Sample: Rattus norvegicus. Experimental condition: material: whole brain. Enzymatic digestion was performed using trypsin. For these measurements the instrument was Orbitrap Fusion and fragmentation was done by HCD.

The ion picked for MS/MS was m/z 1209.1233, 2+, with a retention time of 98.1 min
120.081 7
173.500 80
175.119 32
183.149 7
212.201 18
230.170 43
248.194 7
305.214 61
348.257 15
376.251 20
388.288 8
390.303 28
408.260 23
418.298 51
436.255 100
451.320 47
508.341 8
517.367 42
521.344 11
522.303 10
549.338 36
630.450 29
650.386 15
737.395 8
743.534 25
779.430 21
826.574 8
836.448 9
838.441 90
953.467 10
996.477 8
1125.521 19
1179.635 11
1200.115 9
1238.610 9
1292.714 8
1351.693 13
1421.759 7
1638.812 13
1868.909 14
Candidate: [TMTpro]-MITEGC[Carbamidomethyl]EILLDTSQTFVR
Confidence in the match: firm, 99%
Other contenders: none
Mods: a TMTpro tag on the N-terminus and carbamidomethylation on C6 | Elemental formula: C98[13C]7H174N24[15N]2O34S2 | Theoretical neutral mass: 2416.2303 Da | Explained intensity: 55% | Bond coverage: 14 of 17 | Taxon: Rattus norvegicus | Measured neutral mass: 2416.232 Da | Order taken from the database: S13-Q14, T15-V17
Matched peaks: b1 = 436.255 | y7 = 838.441 | intact tag = 305.214 | b2 = 549.338 | y1 = 175.119 | a1 = 408.260 | b4 = 779.430 | b7 = 1125.521 | b3 = 650.386 | y16 = 1868.909 | b9 = 1351.693 | y14 = 1638.812 | a2 = 521.344 | y10 = 1179.635 | y4 = 522.303 | y8 = 953.467 | parent-H2O²⁺ = 1200.115 | b8 = 1238.610 | b5 = 836.448 | b6 = 996.477 | y11 = 1292.714 | y6 = 737.395 | Imm-F = 120.081 | y12 = 1421.759